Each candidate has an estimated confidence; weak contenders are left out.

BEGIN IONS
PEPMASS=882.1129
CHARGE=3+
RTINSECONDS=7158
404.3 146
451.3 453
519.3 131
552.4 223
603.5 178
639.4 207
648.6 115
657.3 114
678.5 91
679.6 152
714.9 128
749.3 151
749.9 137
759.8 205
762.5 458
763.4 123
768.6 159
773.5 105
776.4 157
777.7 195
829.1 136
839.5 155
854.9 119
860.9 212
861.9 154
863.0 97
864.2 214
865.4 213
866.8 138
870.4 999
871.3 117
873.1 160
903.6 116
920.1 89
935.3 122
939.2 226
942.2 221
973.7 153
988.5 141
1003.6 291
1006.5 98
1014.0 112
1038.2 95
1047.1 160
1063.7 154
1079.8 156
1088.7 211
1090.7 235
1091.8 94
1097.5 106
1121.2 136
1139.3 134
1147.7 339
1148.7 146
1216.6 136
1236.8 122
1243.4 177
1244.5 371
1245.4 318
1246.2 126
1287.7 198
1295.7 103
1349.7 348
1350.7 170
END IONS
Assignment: [+304.2071]-VTEQPGC[+57.0215]C[+57.0215]LPVMEAESTK[+304.2071]
Certainty: firm
Mods: a TMTpro tag on the N-terminus, carbamidomethylation on C7, carbamidomethylation on C8 and a TMTpro tag on K18; Molecular formula: C99[13C]14H188N24[15N]4O37S3; Intensity explained: 36%; Bonds covered: 9 of 17; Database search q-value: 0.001; From protein: AP-4 complex subunit epsilon-1 (AP4E1, Q9UPM8); Taxon: Homo sapiens
Marked peaks:
404.3	b_1
451.3	y_1
552.4	y_2
639.4	y_3
648.6	y_9²⁺
714.9	b_10-H2O²⁺
762.5	b_4
763.4	b_4 isotope
768.6	y_4
773.5	b_11²⁺
839.5	y_5
903.6	b_13²⁺
939.2	b_14²⁺
942.2	y_14²⁺
1003.6	b_15²⁺
1047.1	b_16²⁺
1088.7	b_17-H2O²⁺
1097.5	b_17²⁺
1121.2	y_17²⁺
1295.7	y_9
1349.7	b_9
1350.7	b_9 isotope

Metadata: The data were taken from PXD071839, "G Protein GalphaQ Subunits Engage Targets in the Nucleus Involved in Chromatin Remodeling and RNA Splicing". Organism(s): Homo sapiens. Sample details: strain: HEK293A; material: cells; extract: streptavidin pulldown of biotinylated proteins; multiplexed conditions: Galphaq(Q209L)-TurboID, Galphaq(wild type)-TurboID, TurboID-CaaX control. The peptides come from proteins digested with trypsin. Instrument used: Orbitrap Fusion. Fragmentation used: CID. Fragment masses are of low resolution, good to about 0.5 m/z.